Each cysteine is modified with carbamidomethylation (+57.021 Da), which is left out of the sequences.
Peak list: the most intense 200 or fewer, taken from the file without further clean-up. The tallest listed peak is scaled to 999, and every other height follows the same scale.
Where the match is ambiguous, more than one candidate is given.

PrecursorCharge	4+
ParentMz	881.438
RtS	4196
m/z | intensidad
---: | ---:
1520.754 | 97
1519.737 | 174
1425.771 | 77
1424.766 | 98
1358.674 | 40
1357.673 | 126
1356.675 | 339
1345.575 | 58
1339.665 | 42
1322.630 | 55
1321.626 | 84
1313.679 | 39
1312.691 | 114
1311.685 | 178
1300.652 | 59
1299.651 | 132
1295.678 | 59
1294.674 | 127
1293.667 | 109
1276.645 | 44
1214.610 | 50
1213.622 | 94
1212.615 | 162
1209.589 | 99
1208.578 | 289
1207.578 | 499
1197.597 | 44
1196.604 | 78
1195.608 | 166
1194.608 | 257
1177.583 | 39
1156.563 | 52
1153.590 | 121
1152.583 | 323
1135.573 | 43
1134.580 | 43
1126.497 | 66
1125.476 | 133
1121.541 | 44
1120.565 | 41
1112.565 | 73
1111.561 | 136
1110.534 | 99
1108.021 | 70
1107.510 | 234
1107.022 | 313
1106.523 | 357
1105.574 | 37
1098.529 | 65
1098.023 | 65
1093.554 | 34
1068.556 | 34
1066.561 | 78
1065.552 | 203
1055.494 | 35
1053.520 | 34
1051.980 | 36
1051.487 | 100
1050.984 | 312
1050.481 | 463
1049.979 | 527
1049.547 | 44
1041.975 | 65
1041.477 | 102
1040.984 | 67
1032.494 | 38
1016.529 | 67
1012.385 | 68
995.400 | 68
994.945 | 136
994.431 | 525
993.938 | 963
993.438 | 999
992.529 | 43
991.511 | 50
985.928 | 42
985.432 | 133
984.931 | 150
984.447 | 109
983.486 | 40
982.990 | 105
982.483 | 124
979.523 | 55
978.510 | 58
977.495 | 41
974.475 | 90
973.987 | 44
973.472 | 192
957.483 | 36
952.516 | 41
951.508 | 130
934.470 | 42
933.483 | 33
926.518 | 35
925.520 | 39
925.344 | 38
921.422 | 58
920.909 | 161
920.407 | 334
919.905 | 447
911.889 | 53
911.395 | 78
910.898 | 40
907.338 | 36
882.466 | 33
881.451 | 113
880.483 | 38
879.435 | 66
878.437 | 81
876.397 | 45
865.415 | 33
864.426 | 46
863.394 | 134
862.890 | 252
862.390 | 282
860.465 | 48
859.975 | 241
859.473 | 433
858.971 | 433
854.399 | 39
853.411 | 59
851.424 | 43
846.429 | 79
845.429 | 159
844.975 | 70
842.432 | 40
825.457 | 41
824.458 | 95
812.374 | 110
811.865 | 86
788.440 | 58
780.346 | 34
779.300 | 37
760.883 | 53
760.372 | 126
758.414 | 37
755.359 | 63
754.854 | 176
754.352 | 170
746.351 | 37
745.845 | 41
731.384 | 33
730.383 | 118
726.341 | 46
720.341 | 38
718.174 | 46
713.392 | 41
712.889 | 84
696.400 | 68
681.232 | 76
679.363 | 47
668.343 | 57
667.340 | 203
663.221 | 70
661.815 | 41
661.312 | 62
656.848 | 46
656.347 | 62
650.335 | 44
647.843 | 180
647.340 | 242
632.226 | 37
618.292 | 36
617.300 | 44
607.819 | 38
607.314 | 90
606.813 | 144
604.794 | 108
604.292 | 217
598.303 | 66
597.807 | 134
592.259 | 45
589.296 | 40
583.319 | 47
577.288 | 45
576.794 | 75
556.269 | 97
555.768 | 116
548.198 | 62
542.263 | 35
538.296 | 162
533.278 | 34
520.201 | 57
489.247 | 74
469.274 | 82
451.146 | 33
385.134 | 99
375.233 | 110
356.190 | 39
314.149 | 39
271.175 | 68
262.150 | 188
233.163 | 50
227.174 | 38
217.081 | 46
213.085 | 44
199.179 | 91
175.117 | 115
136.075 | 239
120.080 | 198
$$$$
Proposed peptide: AGGLGLNLQTADTVIIFDTDWNPHQDLQAQDR
Reliability: firm, 99%
Mods: none; Explained intensity: 55%; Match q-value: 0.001; Precursor neutral mass: 3521.723 Da
Ion assignments: 120.080 = Imm-F, 175.117 = y(1)+, 199.179 = int(II-CO), 217.081 = int(DT), 227.174 = int(II), 356.190 = b(5)+, 469.274 = b(6)+, 489.247 = y(4)+, 555.768 = y(9)++, 556.269 = y(9)++ 13C, 583.319 = b(7)+, 604.292 = y(10)++, 604.794 = y(10)++ 13C, 617.300 = y(5)+, 661.312 = y(11)++, 661.815 = y(11)++ 13C, 696.400 = b(8)+, 730.383 = y(6)+, 731.384 = y(6)+ 13C, 745.845 = y(12)-NH3++, 746.351 = y(12)-NH3++ 13C, 754.352 = y(12)++, 754.854 = y(12)++ 13C, 755.359 = y(12)++ 13C2, 811.865 = y(13)++, 812.374 = y(13)++ 13C, 824.458 = b(9)+, 825.457 = b(9)+ 13C, 862.390 = y(14)++, 862.890 = y(14)++ 13C, 863.394 = y(14)++ 13C2, 910.898 = y(15)-H2O++, 911.395 = y(15)-NH3++, 911.889 = y(15)-NH3++ 13C, 919.905 = y(15)++, 920.407 = y(15)++ 13C, 920.909 = y(15)++ 13C2, 973.472 = y(8)+, 974.475 = y(8)+ 13C, 984.931 = y(16)-NH3++, 985.432 = y(16)-NH3++ 13C, 985.928 = y(16)-NH3++ 13C2, 993.438 = y(16)++, 993.938 = y(16)++ 13C, 994.431 = y(16)++ 13C2, 1040.984 = y(17)-H2O++, 1041.477 = y(17)-NH3++, 1041.975 = y(17)-NH3++ 13C, 1049.979 = y(17)++, 1050.481 = y(17)++ 13C, 1050.984 = y(17)++ 13C2, 1051.487 = y(17)++ 13C3, 1093.554 = b(12)-H2O+, 1106.523 = y(18)++, 1107.022 = y(18)++ 13C, 1110.534 = y(9)+, 1111.561 = b(12)+, 1112.565 = b(12)+ 13C, 1194.608 = b(13)-H2O+, 1195.608 = b(13)-H2O+ 13C, 1196.604 = b(13)-H2O+ 13C2, 1197.597 = b(13)-H2O+ 13C3, 1207.578 = y(10)+, 1208.578 = y(10)+ 13C, 1209.589 = y(10)+ 13C2, 1212.615 = b(13)+, 1213.622 = b(13)+ 13C, 1293.667 = b(14)-H2O+, 1294.674 = b(14)-NH3+, 1295.678 = b(14)-NH3+ 13C, 1311.685 = b(14)+, 1312.691 = b(14)+ 13C, 1321.626 = y(11)+, 1322.630 = y(11)+ 13C, 1339.665 = b(25)++, 1424.766 = b(15)+, 1425.771 = b(15)+ 13C

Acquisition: Sampled organism(s): Saccharomyces cerevisiae. The study examines how the AT-hook in the catalytic subunit Snf2 regulates yeast SWI/SNF chromatin remodeling activity. Here, purified yeast SWI/SNF bound to nucleosomes was chemically crosslinked and analysed by crosslinking mass spectrometry to map contacts of the AT-hook with the SnAC and ATPase domains and with histones. The protein sample was treated with trypsin for digestion. Fragmentation: HCD; instrument: LTQ Orbitrap Elite.